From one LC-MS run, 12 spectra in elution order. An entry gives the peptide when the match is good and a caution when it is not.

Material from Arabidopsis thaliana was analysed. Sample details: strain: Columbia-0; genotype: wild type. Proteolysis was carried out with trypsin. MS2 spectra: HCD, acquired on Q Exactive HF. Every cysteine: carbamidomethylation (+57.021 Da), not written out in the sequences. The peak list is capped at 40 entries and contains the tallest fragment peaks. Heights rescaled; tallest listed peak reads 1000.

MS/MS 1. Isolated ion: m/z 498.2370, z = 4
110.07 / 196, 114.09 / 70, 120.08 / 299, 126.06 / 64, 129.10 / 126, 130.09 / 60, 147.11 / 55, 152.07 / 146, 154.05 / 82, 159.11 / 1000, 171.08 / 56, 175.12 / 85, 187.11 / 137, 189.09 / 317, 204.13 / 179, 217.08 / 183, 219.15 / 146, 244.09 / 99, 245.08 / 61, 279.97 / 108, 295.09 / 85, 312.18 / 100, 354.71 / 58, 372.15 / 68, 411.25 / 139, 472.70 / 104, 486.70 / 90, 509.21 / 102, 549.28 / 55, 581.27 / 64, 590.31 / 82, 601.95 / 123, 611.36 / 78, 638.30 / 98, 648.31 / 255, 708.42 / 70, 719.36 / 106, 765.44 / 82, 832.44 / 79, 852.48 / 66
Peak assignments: y1 147.11; y2 204.13; y6 590.31; y7 719.36; y8 832.44; y13++ 648.31; y17+++ 601.95; b2 187.11; y1-H2O 129.10; y1-NH3 130.09; a2 159.11; int ES-CO 189.09; int ES 217.08; int DQ 244.09; int DQQ 372.15; immonium H 110.07
Proposed peptide: SVDQQHPGN(+0.98)GHLESGLEGK
Match probability: 0.80

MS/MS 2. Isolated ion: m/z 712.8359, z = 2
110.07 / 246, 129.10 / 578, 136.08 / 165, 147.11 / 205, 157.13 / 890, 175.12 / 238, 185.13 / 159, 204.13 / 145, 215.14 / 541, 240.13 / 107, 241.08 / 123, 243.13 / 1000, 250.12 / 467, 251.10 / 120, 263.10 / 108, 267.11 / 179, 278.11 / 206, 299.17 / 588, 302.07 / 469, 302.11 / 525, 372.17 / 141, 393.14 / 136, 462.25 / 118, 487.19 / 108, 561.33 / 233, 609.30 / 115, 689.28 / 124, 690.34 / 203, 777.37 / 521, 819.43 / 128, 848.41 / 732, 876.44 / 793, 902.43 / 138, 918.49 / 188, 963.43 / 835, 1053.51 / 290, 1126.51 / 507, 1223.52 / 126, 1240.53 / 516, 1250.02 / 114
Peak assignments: y1 175.12; y6 690.34; y7 777.37; y8 848.41; y9 963.43; y10 1126.51; y11 1240.53; b2 185.13; b3 299.17; y11-NH3 1223.52; a2 157.13; int NY-CO 250.12; int NY 278.11; int NYD 393.14; immonium Y 136.08
Proposed peptide: AINYDASSEDIAR
Match probability: 0.99

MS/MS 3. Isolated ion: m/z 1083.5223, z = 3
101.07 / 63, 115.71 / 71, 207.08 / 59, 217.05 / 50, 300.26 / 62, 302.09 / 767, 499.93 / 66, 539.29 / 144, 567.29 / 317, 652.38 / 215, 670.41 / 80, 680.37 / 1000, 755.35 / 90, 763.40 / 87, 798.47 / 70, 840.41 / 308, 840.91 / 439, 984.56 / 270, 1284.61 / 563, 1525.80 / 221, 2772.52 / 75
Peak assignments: y6 670.41; y7 798.47; y9 984.56; y14 1525.80; y14++ 763.40; b5 567.29; b6 680.37; a5 539.29; a6 652.38; immonium Q 101.07
Proposed peptide: TLQSHIPGDDADTEQNPEESVSVQGVNRPK with an M+1 precursor
Match probability: 0.60

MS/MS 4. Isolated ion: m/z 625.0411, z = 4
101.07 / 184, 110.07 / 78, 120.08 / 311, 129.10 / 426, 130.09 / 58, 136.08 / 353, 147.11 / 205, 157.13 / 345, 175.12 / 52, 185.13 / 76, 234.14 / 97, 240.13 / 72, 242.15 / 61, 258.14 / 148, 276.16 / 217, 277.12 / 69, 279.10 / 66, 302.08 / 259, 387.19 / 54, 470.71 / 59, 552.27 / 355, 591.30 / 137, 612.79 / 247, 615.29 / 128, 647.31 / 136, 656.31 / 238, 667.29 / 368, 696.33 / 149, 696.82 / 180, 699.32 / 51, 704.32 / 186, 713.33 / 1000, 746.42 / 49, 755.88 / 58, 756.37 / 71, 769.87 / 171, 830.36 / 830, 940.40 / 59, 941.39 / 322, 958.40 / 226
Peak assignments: y1 147.11; y2 276.16; y4 552.27; y5 667.29; y6 830.36; b10++ 612.79; b11++ 656.31; b12++ 713.33; b13++ 769.87; y1-H2O 129.10; y1-NH3 130.09; y2-H2O 258.14; y3-H2O 387.19; y7-H2O 940.40; y7-NH3 941.39; y7-H2O++ 470.71; b2-NH3 240.13; b11-H2O++ 647.31; b12-H2O++ 704.32; int IQ 242.15; int FE 277.12; int YD 279.10; immonium Q 101.07; immonium H 110.07; immonium F 120.08; immonium Y 136.08
Proposed peptide: KQSINLNHCESNIQYDFEEK with an M+1 precursor
Match probability: 0.90

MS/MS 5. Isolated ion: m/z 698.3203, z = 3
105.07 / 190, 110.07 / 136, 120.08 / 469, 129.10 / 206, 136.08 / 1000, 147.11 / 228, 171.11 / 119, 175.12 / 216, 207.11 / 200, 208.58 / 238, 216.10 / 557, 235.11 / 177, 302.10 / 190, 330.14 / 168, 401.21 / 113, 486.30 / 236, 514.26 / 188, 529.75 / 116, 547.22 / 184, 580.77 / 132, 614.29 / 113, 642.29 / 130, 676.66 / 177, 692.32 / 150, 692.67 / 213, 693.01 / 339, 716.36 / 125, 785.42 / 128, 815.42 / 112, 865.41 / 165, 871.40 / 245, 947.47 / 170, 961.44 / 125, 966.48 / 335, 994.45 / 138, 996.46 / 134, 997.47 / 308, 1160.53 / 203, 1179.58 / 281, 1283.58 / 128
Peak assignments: y1 175.12; y4 614.29; y6 871.40; b4 514.26; precursor-CH4SO+++ 676.66; precursor-NH3+++ 692.32; immonium F 120.08; immonium Y 136.08
Proposed peptide: RLEDMKDSM(+15.99)VEQYFER with an M+1 precursor
Match probability: 0.45
Other contenders: RLEDM(+15.99)KDSMVEQYFER with an M+1 precursor, probability 0.30
The peaks do not settle the modification site.

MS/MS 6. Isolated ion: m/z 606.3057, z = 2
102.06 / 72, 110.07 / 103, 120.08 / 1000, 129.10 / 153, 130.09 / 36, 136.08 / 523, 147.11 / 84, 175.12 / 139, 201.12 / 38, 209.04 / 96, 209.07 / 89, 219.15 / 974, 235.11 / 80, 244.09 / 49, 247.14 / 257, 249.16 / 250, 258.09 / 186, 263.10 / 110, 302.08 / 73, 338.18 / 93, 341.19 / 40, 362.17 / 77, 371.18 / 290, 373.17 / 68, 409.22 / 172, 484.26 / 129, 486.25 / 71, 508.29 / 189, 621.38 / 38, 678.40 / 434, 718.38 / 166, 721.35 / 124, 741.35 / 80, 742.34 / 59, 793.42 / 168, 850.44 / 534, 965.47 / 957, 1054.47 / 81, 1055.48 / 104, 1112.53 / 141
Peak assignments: y1 175.12; y2 338.18; y3 409.22; y4 508.29; y5 621.38; y6 678.40; y7 793.42; y8 850.44; y9 965.47; y10 1112.53; b2 247.14; b3 362.17; a2 219.15; int AY 235.11; int FD 263.10; immonium F 120.08; immonium Y 136.08
Proposed peptide: VFDGN(+0.98)GLVAYR
Match probability: 0.99

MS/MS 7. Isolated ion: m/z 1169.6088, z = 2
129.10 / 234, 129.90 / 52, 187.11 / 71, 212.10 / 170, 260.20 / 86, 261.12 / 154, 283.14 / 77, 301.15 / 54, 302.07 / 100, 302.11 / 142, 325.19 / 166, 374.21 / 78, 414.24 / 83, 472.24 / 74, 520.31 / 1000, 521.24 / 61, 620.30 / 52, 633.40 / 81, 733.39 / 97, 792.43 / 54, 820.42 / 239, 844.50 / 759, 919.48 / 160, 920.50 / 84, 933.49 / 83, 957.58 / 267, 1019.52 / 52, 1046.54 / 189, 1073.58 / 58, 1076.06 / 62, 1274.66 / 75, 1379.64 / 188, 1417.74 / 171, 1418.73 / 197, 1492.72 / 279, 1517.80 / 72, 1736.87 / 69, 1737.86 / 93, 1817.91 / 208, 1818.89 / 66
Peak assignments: y2 260.20; y4 520.31; y5 633.40; y7 844.50; y8 957.58; y12 1417.74; y15 1736.87; b2 187.11; b5 472.24; b8 820.42; b9 919.48; b13 1379.64; b14 1492.72; y1-H2O 129.10; a8 792.43; int PN 212.10; int PY 261.12; int GDK 301.15; int IPN 325.19; int LPY 374.21; int IGDK 414.24; y12 iso1 1418.73
Proposed peptide: SVIGDKGYVSEEDIPNLPYLK with an M+2 precursor
Match probability: 0.98

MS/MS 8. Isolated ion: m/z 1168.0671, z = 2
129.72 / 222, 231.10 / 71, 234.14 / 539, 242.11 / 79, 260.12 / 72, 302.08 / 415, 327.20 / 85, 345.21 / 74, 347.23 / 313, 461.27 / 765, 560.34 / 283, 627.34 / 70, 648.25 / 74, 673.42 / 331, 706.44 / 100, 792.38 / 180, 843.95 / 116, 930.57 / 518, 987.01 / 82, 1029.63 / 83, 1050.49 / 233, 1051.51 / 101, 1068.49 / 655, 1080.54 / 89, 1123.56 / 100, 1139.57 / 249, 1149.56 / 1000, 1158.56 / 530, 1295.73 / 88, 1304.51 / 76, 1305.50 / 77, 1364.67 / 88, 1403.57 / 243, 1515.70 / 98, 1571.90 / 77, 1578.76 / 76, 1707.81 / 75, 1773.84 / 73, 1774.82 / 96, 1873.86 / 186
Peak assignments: y2 234.14; y3 347.23; y4 461.27; y5 560.34; y6 673.42; y9 930.57; y10 1029.63; y12 1295.73; y18++ 987.01; y19++ 1051.51; y21++ 1123.56; b7 648.25; b12 1304.51; b13 1403.57; b20++ 1050.49; precursor-NH3++ 1158.56; int ET 231.10; int LVN 327.20; b12 iso1 1305.50
Proposed peptide: SSGETADDQFEHVGSILVNISK with an M+2 precursor
Match probability: 0.99

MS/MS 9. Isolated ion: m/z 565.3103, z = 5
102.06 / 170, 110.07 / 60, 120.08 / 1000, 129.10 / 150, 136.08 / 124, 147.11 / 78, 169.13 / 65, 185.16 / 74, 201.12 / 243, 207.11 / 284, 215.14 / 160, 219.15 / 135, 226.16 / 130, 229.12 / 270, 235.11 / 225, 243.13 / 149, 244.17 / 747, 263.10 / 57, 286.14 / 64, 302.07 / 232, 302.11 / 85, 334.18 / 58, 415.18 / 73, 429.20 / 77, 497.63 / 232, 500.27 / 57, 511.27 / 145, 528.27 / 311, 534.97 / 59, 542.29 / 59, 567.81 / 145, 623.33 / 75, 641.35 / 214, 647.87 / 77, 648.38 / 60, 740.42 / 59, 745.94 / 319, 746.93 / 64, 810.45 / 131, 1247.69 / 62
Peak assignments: y1 147.11; y2 244.17; y12++ 647.87; y14++ 745.94; y14+++ 497.63; y15++ 810.45; b2 243.13; b4 429.20; b5 528.27; b6 641.35; b7 740.42; y1-H2O 129.10; y2-H2O 226.16; b6-H2O 623.33; a2 215.14; a5 500.27; int EV-CO 201.12; int SF-CO 207.11; int EV 229.12; int SF 235.11; int GEV 286.14; int SFV 334.18; int EGEV 415.18; immonium E 102.06; immonium H 110.07; immonium F 120.08
Proposed peptide: IEGEVLVESFVEPVVIHHSGGHIIPK with an M+1 precursor
Match probability: 0.90

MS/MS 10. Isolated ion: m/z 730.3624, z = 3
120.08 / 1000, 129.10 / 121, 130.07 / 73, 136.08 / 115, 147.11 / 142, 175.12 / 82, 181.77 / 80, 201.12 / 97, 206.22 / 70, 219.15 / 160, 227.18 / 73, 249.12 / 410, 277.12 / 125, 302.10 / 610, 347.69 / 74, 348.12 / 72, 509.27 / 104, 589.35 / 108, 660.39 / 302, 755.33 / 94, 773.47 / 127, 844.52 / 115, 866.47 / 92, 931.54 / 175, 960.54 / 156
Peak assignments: y1 147.11; y5 589.35; y6 660.39; y7 773.47; y8 844.52; y9 931.54; b2 277.12; y1-H2O 129.10; b13-H2O++ 755.33; a2 249.12; int SL 201.12; int LL 227.18; immonium F 120.08
Proposed peptide: EFPKDESM(+15.99)EFSALASLLEK with an M+2 precursor
Match probability: 0.90

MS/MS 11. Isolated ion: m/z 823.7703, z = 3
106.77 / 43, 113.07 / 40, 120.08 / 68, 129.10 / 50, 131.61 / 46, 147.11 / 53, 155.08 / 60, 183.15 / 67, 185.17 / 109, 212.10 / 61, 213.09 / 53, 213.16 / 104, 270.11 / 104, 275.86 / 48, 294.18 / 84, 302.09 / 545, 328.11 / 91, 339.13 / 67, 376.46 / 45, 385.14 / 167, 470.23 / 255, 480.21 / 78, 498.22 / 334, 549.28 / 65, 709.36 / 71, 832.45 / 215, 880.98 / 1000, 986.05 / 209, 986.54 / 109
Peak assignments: y1 147.11; y2 294.18; y14++ 832.45; y15++ 880.98; y17++ 986.05; b2 155.08; b3 270.11; b4 385.14; b5 498.22; y1-H2O 129.10; b5-H2O 480.21; a5 470.23; int PD 213.09; int PDD 328.11; immonium F 120.08
Proposed peptide: GPDDLPIPPPEKTSEDILLFFK with an M+1 precursor
Match probability: 0.90

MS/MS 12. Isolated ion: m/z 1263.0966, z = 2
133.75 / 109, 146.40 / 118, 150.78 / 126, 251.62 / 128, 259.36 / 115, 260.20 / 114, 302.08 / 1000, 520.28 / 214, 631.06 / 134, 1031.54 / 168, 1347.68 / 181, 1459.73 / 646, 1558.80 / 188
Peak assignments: y2 260.20; y4 520.28; y9 1031.54; y13 1459.73; y14 1558.80
Proposed peptide: GM(+15.99)CSCLIQVLDEASPVEVMELK with an M+1 precursor
Match probability: 0.60